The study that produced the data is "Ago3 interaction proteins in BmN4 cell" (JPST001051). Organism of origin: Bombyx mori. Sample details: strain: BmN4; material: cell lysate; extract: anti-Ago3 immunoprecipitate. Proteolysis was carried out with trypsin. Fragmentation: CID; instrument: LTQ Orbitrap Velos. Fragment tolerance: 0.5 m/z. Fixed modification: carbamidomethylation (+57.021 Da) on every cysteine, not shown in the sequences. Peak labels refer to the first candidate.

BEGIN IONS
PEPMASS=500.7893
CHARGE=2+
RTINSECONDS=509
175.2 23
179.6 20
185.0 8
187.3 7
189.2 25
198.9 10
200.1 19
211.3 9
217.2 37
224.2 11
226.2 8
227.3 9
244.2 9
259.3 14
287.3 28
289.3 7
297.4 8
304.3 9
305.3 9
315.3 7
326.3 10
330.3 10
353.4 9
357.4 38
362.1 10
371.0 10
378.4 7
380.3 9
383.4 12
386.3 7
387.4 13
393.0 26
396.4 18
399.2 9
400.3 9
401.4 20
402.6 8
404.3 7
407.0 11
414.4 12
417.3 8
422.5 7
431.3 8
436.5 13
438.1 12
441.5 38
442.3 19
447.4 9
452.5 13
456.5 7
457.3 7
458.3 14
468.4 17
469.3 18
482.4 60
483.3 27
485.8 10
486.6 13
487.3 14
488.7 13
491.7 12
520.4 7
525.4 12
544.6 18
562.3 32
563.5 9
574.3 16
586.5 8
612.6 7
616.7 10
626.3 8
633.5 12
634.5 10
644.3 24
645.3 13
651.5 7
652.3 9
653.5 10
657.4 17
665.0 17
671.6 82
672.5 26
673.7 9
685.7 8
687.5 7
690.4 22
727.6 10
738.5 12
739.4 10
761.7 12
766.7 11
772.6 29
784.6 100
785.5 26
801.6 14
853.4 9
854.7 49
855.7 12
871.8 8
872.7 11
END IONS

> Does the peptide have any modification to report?
Negative.

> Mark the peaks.
189.2 [a2], 217.2 [b2], 330.3 [b3], 357.4 [y3], 387.4 [b4], 457.3 [y8^2], 486.6 [y4], 644.3 [b6], 645.3 [b6+i], 671.6 [y6], 672.5 [y6+i], 784.6 [y7], 785.5 [y7+i], 854.7 [b8], 855.7 [b8+i]

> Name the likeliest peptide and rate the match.
#1 SEIGKEPLK (confidence 99%)

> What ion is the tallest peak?
Identity of m/z 784.6: y7 - the last 7 residues (IGKEPLK), charge 1+.

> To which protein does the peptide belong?
RING finger protein 17 (A0A8R2AQT8), residues 368 to 376.

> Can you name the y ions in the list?
y3, y4, y6, y7 and y8.